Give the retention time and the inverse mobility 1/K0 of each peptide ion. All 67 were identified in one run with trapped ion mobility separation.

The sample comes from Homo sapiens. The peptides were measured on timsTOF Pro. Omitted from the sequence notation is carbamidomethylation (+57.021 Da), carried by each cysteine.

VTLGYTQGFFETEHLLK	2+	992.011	76.3	1.272
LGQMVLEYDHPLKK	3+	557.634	44.8	0.832
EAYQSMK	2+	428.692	13.1	0.785
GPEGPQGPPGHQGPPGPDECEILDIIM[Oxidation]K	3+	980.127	82.3	1.022
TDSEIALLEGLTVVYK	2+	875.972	96.4	1.103
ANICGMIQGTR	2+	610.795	43.0	0.924
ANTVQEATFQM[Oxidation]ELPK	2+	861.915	51.5	1.086
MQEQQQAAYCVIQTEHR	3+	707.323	39.3	0.943
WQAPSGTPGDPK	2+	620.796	34.2	0.918
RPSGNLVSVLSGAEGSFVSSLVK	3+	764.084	95.0	0.922
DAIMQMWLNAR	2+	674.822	81.1	0.941
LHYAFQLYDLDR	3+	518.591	65.8	0.793
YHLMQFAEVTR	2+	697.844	52.1	0.992
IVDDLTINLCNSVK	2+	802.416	67.4	1.054
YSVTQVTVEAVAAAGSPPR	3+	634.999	68.5	0.952
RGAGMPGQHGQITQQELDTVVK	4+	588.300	42.6	0.886
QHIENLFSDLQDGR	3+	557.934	59.2	0.792
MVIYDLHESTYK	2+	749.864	47.0	1.012
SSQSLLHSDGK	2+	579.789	15.6	0.887
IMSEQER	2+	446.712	23.4	0.789
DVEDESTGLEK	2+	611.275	30.5	0.867
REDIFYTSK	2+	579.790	29.3	0.887
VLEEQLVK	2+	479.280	38.0	0.826
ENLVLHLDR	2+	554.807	43.1	0.893
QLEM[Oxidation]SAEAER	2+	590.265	19.2	0.890
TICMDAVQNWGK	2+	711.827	56.2	0.973
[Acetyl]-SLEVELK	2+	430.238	38.3	0.840
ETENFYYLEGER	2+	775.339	54.0	1.031
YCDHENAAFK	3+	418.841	19.3	0.761
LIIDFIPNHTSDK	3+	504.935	63.2	0.807
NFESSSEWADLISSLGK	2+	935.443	93.9	1.142
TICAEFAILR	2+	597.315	67.7	0.920
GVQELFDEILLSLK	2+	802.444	88.0	1.099
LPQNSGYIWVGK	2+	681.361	54.4	0.968
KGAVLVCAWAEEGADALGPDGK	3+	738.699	67.4	1.004
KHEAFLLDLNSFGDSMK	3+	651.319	70.9	0.894
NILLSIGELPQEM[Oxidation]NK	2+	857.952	73.9	1.089
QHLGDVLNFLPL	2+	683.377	99.9	0.969
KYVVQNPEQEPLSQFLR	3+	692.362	65.0	0.878
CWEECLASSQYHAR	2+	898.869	41.7	1.076
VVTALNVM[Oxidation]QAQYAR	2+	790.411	46.4	1.027
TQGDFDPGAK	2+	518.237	22.4	0.832
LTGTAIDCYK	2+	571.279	36.2	0.886
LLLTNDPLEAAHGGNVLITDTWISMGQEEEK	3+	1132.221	96.5	1.107
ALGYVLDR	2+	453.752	43.8	0.817
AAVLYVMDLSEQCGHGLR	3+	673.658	66.7	0.920
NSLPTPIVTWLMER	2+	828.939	97.5	1.062
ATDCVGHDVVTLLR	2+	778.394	54.8	1.091
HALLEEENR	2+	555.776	20.8	0.873
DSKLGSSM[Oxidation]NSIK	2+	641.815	38.3	0.931
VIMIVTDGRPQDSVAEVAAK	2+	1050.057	58.6	1.282
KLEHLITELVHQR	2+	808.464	47.1	1.082
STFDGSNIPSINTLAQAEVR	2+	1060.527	76.2	1.184
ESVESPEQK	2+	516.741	15.0	0.829
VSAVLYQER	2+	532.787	34.2	0.868
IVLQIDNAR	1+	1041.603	44.5	1.279
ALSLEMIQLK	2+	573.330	73.4	0.905
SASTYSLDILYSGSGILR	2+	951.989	86.6	1.151
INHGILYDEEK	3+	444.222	30.6	0.761
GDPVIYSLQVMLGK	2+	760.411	93.0	1.024
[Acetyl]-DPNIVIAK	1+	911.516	57.4	1.200
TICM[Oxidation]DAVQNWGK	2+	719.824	43.0	0.973
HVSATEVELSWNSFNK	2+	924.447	59.2	1.103
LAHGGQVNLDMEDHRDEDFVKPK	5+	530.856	39.4	0.822
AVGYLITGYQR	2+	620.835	51.3	0.946
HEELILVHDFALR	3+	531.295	62.7	0.846
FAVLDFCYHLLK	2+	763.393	80.2	1.102